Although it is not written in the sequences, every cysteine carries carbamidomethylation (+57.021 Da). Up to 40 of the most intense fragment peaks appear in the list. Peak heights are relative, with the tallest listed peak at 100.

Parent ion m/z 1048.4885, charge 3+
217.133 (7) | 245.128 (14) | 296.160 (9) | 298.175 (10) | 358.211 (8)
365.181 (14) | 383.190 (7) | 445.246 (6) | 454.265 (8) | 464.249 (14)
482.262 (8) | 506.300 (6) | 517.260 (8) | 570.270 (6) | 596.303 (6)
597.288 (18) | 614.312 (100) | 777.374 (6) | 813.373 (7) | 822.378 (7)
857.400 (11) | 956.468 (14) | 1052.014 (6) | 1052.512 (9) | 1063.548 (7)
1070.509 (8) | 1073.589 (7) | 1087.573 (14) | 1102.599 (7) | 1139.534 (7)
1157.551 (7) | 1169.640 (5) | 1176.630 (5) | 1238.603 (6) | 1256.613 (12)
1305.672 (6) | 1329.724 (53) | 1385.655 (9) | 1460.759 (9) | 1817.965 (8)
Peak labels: 296.160 (int PPT), 298.175 (b3), 358.211 (int PIF), 383.190 (int PPTS), 445.246 (b4), 482.262 (int PPTSV), 517.260 (y5), 596.303 (y6-H2O), 597.288 (y6-NH3), 614.312 (y6), 777.374 (y7), 857.400 (b8), 956.468 (b9), 1070.509 (b10), 1139.534 (b11-H2O), 1157.551 (b11), 1238.603 (b12-H2O), 1256.613 (b12), 1385.655 (b13)
What it could be:
- SPIFGPEEVNSVEGNSVSITCYYPPTSVN (0.90)
Modified residues: only the fixed ones
Precursor mass error: -0.1 ppm
Bonds covered: 11 of 28
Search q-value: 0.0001
Protein's organism: Homo sapiens
Cleavage: one end was not made by the enzyme
Order not shown by the fragments: S1-I3, G5-E8, G14-Y22, P25-N29

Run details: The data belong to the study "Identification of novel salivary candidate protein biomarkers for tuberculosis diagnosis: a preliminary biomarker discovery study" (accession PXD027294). Biological source: Homo sapiens. Salivary proteins methanol/chloroform precipitated, FASP trypsin digestion, C18 desalting; nanoLC C18 (60 min 6-40% acetonitrile gradient) on Q Exactive Orbitrap, top-10 data-dependent acquisition, positive mode. Sample conditions: material: saliva. Digestion: trypsin. Spectra were acquired by HCD fragmentation; the instrument was Q Exactive.